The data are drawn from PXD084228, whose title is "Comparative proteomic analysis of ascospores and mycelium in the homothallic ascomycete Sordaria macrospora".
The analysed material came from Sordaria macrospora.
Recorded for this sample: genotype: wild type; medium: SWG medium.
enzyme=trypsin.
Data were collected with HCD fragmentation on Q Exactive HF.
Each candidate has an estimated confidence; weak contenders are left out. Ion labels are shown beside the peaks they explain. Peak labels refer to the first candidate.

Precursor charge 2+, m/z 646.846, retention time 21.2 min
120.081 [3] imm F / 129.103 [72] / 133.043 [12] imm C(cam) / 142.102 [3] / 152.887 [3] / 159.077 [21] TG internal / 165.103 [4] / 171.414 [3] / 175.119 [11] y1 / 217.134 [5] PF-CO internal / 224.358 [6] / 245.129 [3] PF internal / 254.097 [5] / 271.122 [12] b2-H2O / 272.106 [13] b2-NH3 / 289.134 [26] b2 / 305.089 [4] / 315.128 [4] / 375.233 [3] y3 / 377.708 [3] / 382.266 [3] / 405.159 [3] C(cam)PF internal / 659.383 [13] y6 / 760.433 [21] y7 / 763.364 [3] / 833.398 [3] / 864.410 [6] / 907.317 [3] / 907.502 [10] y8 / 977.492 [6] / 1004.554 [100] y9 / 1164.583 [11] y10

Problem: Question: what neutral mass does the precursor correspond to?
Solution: 1291.677 Da [(m/z − 1.00728) × 2].

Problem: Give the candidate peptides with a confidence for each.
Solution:
1) KC(cam)PFTGQVSIR - 99%

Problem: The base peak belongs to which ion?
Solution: That's y9 at m/z 1004.554, in other words the last 9 residues (PFTGQVSIR), charge 1+.

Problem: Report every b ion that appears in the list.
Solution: b2.

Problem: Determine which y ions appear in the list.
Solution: y1, y3, y6, y7, y8, y9 and y10.